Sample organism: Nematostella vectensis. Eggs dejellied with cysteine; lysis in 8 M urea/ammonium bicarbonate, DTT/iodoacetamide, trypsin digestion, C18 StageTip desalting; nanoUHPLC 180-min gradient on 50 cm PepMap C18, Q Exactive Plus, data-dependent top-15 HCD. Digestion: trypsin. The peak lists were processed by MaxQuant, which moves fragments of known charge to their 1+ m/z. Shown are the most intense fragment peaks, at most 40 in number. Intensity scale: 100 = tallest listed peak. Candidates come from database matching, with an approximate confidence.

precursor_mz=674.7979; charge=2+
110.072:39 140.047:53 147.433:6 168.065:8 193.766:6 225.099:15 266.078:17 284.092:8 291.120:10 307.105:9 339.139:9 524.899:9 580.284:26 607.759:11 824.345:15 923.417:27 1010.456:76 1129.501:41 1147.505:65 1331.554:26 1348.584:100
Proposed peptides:
1) NSHSVEDYQGGR [fairly high, 90%]
Molecular formula: C54H81N19O22
Calculated monoisotopic mass: 1347.5804 Da
Precursor error: +0.7 ppm
Intensity explained: 72%
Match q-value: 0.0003
From protein: protein disulfide-isomerase (NEMVEDRAFT_v1g117546, A7SGL1)
Residues: 233-244
Measured neutral mass: 1347.581 Da
Interpreted peaks:
m/z 110.072: immonium H
m/z 225.099: int SH
m/z 339.139: b3
m/z 580.284: y5
m/z 824.345: y7
m/z 923.417: y8
m/z 1010.456: y9
m/z 1129.501: y10-H2O
m/z 1147.505: y10
m/z 1348.584: prec